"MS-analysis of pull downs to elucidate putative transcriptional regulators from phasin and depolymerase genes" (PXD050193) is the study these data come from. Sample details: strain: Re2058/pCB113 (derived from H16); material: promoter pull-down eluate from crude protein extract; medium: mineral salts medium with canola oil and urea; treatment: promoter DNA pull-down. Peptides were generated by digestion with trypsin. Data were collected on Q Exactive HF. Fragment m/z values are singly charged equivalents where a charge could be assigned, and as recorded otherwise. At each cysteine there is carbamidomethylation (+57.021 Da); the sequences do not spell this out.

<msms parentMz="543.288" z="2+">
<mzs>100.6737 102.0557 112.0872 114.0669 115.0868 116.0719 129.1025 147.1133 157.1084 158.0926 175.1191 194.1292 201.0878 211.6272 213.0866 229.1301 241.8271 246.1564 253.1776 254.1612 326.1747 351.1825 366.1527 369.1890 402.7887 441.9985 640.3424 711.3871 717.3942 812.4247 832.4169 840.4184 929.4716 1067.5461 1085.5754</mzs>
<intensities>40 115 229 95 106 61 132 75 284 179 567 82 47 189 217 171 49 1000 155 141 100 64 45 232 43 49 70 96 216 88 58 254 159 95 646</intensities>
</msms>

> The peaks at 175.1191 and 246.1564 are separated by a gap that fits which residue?
That is a gap of 71.0373, so it matches alanine (A) (residue mass 71.0371).

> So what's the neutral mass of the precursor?
With 1.00728 as the proton mass, (m/z − 1.00728) × 2 = 1084.561 Da.

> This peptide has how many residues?
10 amino acid residues.

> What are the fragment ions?
246.1564 -> y2, 1085.5754 -> precursor, 175.1191 -> y1, 157.1084 -> y1-H2O, 840.4184 -> b8, 369.1890 -> b3, 112.0872 -> immonium R-NH3, 213.0866 -> int(PD), 717.3942 -> y7, 158.0926 -> y1-NH3, 229.1301 -> y2-NH3, 929.4716 -> y9, 254.1612 -> b2, 102.0557 -> immonium E, 812.4247 -> a8, 640.3424 -> b6, 832.4169 -> y8, 201.0878 -> int(AE)

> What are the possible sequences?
{"RPDVTAAEAR": 0.99}

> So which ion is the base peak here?
The peak at m/z 246.1564 is y2: the last 2 residues (AR), charge 1+.